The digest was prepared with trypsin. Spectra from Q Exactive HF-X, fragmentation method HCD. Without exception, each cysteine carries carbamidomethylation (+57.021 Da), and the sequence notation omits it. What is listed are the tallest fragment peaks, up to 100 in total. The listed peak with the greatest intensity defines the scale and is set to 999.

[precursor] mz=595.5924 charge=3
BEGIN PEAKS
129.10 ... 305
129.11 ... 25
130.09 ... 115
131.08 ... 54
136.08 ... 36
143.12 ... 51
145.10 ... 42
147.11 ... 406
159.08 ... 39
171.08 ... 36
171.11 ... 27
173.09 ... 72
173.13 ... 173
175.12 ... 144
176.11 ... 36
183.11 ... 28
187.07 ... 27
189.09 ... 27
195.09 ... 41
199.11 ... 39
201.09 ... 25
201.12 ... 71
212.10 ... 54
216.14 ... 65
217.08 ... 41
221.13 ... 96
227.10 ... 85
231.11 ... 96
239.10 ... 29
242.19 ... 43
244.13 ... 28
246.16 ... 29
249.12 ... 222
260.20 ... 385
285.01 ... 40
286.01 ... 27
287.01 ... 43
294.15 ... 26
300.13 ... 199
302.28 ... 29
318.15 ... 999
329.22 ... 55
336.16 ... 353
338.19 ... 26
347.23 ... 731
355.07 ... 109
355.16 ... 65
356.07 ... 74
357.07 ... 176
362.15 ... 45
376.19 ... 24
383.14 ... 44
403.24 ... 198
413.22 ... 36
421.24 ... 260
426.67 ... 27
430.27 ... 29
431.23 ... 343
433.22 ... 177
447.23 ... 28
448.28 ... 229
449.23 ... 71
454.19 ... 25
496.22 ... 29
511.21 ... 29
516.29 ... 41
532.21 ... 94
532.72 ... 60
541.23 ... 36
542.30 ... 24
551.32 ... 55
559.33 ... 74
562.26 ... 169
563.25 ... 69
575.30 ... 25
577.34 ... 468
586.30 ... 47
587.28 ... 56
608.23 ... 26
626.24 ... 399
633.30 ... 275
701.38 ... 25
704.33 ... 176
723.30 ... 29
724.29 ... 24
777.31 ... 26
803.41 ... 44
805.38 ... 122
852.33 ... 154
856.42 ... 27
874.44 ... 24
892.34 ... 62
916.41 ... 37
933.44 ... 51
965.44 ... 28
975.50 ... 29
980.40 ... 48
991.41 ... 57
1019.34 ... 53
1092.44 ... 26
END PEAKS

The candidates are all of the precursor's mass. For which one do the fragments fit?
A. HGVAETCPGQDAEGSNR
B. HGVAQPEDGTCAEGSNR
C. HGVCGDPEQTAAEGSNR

Option C, HGVCGDPEQTAAEGSNR. Per candidate, the matched b and y ions number 7 for A, 7 for B and 19 for C.

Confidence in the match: 0.99
What each peak is: 175.12: y1, 376.19: y3, 433.22: y4, 562.26: y5, 633.30: y6, 704.33: y7, 805.38: y8, 933.44: y9, 195.09: b2, 294.15: b3, 454.19: b4, 511.21: b5, 626.24: b6, 723.30: b7, 362.15: b7^2+, 852.33: b8, 426.67: b8^2+, 980.40: b9, 541.23: b10^2+, 916.41: y9-17, 608.23: b6-18, 532.21: b10-18^2+, 244.13: int TAA, 355.16: int PEQ, 129.11: Imm-R